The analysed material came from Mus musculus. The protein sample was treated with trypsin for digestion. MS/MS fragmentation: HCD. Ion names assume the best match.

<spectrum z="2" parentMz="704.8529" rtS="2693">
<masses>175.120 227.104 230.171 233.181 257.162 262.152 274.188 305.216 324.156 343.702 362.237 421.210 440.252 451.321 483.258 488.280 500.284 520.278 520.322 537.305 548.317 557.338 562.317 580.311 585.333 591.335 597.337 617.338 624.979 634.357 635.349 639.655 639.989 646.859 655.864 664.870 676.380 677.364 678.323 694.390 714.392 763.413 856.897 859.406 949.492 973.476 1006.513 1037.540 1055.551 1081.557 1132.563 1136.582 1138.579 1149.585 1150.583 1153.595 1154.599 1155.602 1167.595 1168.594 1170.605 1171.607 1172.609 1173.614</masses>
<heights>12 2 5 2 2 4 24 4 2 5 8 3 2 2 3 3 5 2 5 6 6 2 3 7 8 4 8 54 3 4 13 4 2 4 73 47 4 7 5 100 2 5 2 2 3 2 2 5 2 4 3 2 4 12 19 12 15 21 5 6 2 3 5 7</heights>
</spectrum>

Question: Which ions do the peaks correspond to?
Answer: 175.120 is y1; 227.104 is internal PE; 257.162 is y2-NH3; 274.188 is y2; 305.216 is intact tag; 324.156 is internal PPE; 362.237 is b1; 421.210 is internal PPPE; 483.258 is y4-NH3; 500.284 is y4; 520.278 is internal PPPEV; 520.322 is a2; 548.317 is b2; 580.311 is y5-NH3; 597.337 is y5; 617.338 is b3-H3PO4; 655.864 is precursor-H3PO4 2+; 676.380 is y6-H2O; 677.364 is y6-NH3; 694.390 is y6; 714.392 is b4-H3PO4; 763.413 is y7-H3PO4; 949.492 is y8-H3PO4; 1037.540 is b7-H3PO4

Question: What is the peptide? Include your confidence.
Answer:
#1 [TMTpro]-GWS[Phospho]PPPEVR - 0.99

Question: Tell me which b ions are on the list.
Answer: b1 and b2.

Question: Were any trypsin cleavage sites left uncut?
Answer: Missed sites: 0.

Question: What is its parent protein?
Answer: Acetyl-coenzyme A synthetase, cytoplasmic (Acss2, Q9QXG4), residues 28 to 36; it is shared, with other genes numbering 2.

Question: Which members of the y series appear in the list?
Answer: y1, y2, y4, y5 and y6.